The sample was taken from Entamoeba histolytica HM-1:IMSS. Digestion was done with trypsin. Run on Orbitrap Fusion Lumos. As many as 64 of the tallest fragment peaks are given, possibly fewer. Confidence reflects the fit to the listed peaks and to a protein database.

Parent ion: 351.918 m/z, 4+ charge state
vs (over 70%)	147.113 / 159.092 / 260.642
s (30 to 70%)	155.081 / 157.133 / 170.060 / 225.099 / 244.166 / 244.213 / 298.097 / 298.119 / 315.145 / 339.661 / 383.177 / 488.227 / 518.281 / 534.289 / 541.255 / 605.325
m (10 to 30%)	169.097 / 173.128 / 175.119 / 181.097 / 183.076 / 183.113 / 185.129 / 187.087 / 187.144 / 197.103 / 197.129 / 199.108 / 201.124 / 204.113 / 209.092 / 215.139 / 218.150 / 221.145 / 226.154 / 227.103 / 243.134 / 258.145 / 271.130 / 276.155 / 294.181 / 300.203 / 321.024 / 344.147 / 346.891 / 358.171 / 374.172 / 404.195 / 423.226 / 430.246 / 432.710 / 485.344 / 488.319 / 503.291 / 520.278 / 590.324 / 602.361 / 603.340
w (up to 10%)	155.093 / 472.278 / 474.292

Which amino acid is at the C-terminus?
K = lysine.

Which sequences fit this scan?
WQPEVSHHC[Carbamidomethyl]PK
Reliability: 99%
Next best: none close

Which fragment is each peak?
y1 = 147.11 | immonium W = 159.09 | y2-H2O = 226.15 | y2 = 244.17 | y4++ = 271.13 | b2-NH3 = 298.12 | b2 = 315.15 | y5++ = 339.66 | y6-H2O++ = 374.17 | y6++ = 383.18 | y3 = 404.20 | y8-H2O++ = 488.23 | y4 = 541.26

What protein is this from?
Rho-related protein racA (RACA, Q24814), residues 97 to 107 (not unique: other genes encoding it, 1).

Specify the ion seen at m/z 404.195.
m/z: 404.195 | Ion: y3 | Description: the last 3 residues (CPK), charge 1+